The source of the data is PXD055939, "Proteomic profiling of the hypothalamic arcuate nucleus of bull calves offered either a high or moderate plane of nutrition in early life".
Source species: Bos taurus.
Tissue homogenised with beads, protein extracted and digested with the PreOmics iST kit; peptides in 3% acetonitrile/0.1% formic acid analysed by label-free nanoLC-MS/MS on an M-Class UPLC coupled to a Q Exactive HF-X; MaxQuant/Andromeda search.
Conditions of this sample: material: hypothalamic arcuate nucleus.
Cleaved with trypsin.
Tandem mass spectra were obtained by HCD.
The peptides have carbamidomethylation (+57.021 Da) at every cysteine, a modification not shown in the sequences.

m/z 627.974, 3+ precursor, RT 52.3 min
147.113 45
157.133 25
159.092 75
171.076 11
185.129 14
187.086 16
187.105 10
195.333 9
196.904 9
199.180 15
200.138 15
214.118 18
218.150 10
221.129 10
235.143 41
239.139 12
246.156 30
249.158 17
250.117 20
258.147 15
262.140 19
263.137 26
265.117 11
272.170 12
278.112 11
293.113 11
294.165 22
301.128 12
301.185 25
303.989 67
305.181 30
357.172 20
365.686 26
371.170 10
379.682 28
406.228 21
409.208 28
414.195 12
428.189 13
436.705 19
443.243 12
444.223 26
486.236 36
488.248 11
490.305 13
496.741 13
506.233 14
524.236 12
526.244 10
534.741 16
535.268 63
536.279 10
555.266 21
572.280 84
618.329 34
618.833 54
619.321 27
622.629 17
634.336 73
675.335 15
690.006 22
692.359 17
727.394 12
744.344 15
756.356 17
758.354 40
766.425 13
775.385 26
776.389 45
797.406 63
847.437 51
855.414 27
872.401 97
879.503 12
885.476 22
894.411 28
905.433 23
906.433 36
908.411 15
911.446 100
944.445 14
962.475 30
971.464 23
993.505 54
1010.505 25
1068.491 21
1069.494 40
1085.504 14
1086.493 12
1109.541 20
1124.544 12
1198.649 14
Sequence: TRADQWNVNYVETSAK (confident, 99%)
Mods: none
Elemental formula: C81H124N24O28
Intensity explained: 49%
Bonds covered: 12 of 15
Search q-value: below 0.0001
Observed mass: 1880.900 Da
Order taken from the database: T1-D4
Peak labels: 147.113 [y1], 159.092 [imm. W], 200.138 [y2-H2O], 214.118 [int(NV)], 218.150 [y2], 235.143 [int(YV-CO)], 250.117 [int(NY-CO)], 263.137 [int(YV)], 278.112 [int(NY)], 301.128 [int(WN)], 305.181 [y3], 371.170 [b6-NH3^2], 379.682 [b6^2], 406.228 [y4], 428.189 [b7-NH3^2], 436.705 [b7^2], 444.223 [b4], 486.236 [b8^2], 534.741 [b9-NH3^2], 535.268 [y5], 572.280 [b5], 634.336 [y6], 758.354 [b6], 797.406 [y7], 872.401 [b7], 894.411 [y8-NH3], 911.446 [y8], 971.464 [b8], 993.505 [y9-NH3], 1010.505 [y9], 1068.491 [b9-NH3], 1085.504 [b9], 1124.544 [y10]